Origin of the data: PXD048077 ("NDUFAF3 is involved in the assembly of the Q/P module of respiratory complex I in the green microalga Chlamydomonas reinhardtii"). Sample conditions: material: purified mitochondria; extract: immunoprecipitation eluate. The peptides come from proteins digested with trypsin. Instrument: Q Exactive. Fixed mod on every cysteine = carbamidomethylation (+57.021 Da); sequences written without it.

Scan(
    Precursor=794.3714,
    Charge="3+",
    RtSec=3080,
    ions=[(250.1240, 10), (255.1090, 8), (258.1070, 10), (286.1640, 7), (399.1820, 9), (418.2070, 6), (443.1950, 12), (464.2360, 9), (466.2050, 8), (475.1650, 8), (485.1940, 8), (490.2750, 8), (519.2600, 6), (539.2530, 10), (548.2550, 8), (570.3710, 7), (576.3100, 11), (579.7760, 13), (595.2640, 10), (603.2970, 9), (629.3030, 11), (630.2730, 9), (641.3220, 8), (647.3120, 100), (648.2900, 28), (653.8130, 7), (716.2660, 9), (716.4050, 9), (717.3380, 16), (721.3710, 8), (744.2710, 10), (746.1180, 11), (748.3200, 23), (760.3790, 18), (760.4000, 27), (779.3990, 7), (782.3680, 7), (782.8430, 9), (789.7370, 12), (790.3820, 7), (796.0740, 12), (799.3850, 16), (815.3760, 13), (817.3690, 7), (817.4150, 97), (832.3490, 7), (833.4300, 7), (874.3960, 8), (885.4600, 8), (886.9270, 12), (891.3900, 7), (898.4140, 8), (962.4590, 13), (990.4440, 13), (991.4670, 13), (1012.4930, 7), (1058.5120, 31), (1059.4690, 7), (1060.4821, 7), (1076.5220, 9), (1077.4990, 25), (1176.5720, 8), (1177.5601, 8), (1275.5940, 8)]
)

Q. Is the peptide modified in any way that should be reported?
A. No reportable modification.

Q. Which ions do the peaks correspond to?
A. 418.2070 is y3+ +ENR | 519.2600 is y4+ +T | 647.3120 is y6+ +GA | 760.4000 is y7+ +L | 817.4150 is y8+ +G | 1076.5220 is y10+ +QM | 603.2970 is y11++ +E | 748.3200 is b6+ | 990.4440 is b8+ +LE | 1077.4990 is b9+ +S | 1176.5720 is b10+ +V | 629.3030 is y6-H2O+ | 630.2730 is y6-NH3+ | 1058.5120 is y10-H2O+ | 443.1950 is b4-H2O+ | 1059.4690 is b9-H2O+ | 790.3820 is PYEWTL internal

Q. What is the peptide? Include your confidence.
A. APYEWTLESVEQMGLGATENR (confidence 0.99)

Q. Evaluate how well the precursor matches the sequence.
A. Computed m/z 794.3741, giving -3.4 ppm error.

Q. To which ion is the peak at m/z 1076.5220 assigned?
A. The annotation at m/z 1076.5220 is y10+, which stands for the last 10 residues (QMGLGATENR), charge 1+.